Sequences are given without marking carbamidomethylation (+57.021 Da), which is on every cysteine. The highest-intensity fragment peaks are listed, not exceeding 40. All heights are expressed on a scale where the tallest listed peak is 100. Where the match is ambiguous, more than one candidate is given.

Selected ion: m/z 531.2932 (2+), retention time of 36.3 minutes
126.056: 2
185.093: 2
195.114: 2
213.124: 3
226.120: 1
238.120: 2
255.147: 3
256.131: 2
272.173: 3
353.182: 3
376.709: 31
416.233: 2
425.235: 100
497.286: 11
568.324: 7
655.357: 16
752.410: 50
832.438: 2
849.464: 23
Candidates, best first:
- [Acetyl]-AVPPSAPQPR (0.99)
Calculated mass: 1060.5665 Da
Precursor mass error: +5.0 ppm
Intensity explained: 99%
Bonds covered: 6 of 9
Protein: Ethanolamine kinase 2 (ETNK2, Q9NVF9)
Protein's organism: Homo sapiens
Measured neutral mass: 1060.572 Da
Order taken from the database: A1-V2, P7-Q8, P9-R10
Peaks accounted for: 185.093 is internal PS; 195.114 is b2-H2O; 213.124 is b2; 226.120 is internal PQ; 238.120 is internal PSA-H2O; 255.147 is y2-NH3; 256.131 is internal PSA; 272.173 is y2; 353.182 is internal PPSA; 376.709 is y7++; 416.233 is y8-H2O++; 425.235 is y8++; 497.286 is y4; 568.324 is y5; 655.357 is y6; 752.410 is y7; 832.438 is y8-NH3; 849.464 is y8

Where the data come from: The sample was obtained from Homo sapiens. The protein sample was treated with trypsin for digestion. Dissociation method: HCD.